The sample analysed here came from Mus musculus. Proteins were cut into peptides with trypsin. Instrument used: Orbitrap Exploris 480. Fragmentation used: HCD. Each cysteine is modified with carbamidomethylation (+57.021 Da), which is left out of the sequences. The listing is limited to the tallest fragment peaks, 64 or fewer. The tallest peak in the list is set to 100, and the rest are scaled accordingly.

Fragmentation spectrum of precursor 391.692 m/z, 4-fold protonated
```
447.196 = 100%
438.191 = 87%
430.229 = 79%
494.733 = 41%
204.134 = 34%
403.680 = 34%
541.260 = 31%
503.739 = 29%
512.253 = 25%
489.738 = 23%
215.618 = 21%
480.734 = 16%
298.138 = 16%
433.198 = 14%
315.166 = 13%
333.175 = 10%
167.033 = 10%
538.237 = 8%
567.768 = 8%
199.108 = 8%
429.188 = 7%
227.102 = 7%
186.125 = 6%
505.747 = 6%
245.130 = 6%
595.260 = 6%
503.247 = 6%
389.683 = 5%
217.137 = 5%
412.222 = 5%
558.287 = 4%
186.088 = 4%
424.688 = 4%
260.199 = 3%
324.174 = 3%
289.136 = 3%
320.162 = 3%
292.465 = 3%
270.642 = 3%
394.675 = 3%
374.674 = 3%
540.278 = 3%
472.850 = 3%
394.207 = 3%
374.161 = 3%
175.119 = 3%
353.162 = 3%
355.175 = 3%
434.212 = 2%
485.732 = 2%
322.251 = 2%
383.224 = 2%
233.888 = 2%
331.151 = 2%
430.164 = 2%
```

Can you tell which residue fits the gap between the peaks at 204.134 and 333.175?
The interval measures 129.041 and matches glutamate (E), residue mass 129.043.

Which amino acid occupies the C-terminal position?
Lysine, written K.

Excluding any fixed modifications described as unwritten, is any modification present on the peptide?
No, nothing to report.

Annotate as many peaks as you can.
186.125 -> y2-H2O, 199.108 -> int(PE-CO), 204.134 -> y2, 215.618 -> y4++, 227.102 -> int(PE), 270.642 -> y5-H2O++, 315.166 -> y3-H2O, 333.175 -> y3, 394.675 -> b7-H2O++, 403.680 -> b7++, 412.222 -> y4-H2O, 430.229 -> y4, 438.191 -> b8-H2O++, 447.196 -> b8++, 494.733 -> b9-H2O++, 503.739 -> b9++, 538.237 -> b4, 540.278 -> y5-H2O, 541.260 -> y5-NH3, 558.287 -> y5, 567.768 -> b10++, 595.260 -> b5

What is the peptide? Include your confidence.
ERDHGPNSLQPEGK
Reliability: 0.99
Not ruled out: none

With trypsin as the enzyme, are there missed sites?
1 skipped, after R2.

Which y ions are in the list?
y2, y3, y4 and y5.